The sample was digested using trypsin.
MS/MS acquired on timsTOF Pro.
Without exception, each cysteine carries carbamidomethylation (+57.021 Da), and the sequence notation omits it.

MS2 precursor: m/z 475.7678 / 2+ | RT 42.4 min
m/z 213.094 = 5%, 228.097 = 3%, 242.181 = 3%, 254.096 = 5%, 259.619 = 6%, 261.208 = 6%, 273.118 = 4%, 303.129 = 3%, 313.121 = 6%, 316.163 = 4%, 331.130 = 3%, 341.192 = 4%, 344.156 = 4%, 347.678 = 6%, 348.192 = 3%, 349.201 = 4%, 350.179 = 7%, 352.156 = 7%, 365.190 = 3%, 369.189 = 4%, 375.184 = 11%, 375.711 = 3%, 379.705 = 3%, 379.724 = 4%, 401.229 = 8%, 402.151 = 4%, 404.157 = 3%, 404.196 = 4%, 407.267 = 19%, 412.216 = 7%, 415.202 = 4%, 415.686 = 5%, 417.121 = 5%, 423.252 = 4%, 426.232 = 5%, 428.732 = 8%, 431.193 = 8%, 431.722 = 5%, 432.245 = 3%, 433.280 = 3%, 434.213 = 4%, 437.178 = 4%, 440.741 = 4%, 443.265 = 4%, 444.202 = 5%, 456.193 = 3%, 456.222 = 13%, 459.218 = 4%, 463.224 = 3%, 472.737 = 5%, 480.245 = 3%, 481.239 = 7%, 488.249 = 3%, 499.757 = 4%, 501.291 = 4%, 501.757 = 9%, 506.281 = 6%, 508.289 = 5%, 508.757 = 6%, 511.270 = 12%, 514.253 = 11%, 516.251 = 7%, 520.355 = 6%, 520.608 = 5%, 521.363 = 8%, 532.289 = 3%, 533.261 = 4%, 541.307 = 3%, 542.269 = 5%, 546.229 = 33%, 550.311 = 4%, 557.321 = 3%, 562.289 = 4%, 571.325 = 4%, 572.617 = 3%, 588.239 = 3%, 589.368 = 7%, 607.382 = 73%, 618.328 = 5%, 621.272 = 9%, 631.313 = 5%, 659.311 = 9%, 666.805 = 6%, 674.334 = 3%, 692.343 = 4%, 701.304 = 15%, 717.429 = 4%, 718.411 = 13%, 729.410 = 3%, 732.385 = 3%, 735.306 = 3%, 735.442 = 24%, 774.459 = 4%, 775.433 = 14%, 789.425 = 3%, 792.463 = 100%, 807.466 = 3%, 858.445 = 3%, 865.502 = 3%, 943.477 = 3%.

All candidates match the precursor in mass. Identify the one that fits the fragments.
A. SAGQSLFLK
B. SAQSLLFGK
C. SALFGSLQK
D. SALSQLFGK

It's A: SAGQSLFLK. Matches (b and y ions) = 8 for A, 2 for B, 2 for C and 2 for D.

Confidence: 0.99
Fragment matches: [(792.46, "y7"), (607.38, "y5"), (735.44, "y6"), (407.27, "y3"), (775.43, "y7-NH3"), (718.41, "y6-NH3"), (431.19, "b5"), (589.37, "y5-H2O"), (520.36, "y4"), (273.12, "GQS internal"), (344.16, "b4"), (423.25, "y8-H2O²⁺"), (316.16, "a4"), (717.43, "y6-H2O"), (774.46, "y7-H2O"), (432.25, "y8²⁺"), (348.19, "SLF internal")]